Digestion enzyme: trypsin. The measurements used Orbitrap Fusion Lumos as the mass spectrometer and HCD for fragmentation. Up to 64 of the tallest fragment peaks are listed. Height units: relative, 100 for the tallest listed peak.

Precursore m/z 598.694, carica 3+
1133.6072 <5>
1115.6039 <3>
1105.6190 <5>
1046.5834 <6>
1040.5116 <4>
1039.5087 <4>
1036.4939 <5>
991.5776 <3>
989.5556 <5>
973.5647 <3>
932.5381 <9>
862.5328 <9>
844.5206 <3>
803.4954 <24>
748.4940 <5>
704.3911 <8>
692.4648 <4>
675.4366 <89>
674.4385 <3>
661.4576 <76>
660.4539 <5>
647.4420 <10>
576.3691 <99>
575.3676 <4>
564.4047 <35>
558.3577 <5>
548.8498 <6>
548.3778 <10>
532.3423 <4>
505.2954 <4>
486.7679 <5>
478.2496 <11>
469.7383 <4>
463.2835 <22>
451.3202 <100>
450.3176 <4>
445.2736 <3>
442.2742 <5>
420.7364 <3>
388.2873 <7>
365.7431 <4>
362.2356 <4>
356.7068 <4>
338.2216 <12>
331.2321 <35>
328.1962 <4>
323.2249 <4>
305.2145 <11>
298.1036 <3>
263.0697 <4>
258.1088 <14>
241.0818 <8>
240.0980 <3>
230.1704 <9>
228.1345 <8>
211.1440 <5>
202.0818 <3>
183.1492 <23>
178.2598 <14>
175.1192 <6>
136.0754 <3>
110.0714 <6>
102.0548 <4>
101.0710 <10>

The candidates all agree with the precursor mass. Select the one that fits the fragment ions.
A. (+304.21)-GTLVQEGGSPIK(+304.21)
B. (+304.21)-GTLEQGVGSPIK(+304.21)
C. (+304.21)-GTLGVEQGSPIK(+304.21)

Answer: A
Ion matches (b and y): 16 for A, 11 for B and 11 for C.

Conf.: firm
Interpreted peaks: 101.07 = imm. Q | 102.05 = imm. E | 183.15 = internal-PI-CO | 202.08 = internal-GGS | 211.14 = internal-PI | 228.13 = internal-VQ | 240.10 = internal-QE-H2O | 258.11 = internal-QE | 305.21 = cleaved tag | 331.23 = y3++ | 362.24 = b1 | 365.74 = y4-H2O++ | 445.27 = b2-H2O | 451.32 = y1 | 463.28 = b2 | 548.38 = a3 | 558.36 = b3-H2O | 564.40 = y2 | 576.37 = b3 | 647.44 = a4 | 661.46 = y3 | 675.44 = b4 | 748.49 = y4 | 803.50 = b5 | 844.52 = y6-H2O | 862.53 = y6 | 932.54 = b6 | 973.56 = y7-H2O | 989.56 = b7 | 991.58 = y7 | 1046.58 = b8 | 1105.62 = a9 | 1115.60 = b9-H2O | 1133.61 = b9